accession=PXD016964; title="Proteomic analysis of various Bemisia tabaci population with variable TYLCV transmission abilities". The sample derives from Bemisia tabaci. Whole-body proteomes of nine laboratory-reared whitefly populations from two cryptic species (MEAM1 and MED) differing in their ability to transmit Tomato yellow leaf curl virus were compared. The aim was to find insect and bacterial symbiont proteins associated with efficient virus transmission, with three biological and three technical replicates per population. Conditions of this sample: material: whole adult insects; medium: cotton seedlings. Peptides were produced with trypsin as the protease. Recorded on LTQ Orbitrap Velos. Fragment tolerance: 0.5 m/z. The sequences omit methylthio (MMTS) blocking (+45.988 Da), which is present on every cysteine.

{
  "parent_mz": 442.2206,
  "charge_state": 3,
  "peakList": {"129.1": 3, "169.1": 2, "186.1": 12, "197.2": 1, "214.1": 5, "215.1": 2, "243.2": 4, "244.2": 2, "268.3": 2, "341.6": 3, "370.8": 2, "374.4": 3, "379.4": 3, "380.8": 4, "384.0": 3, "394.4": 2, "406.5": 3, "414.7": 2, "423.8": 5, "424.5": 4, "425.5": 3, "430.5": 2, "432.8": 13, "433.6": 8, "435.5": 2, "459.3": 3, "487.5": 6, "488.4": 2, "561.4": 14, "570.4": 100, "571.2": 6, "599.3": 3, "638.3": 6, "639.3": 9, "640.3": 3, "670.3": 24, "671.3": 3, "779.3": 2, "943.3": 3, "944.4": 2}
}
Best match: GKPVFDTWHTH (firm)
Chemical formula: C62H85N17O16
Matched intensity: 48%
Bond coverage: 3 of 10
Species: Bemisia tabaci
Residues whose order the peaks leave open: G1-K2, P3-V4, F5-H9, T10-H11
Marked peaks: 129.1: y2^2; 943.3: y7; 570.4: y9^2; 186.1: b2; 561.4: y9-H2O^2; 169.1: b2-NH3; 944.4: y7+i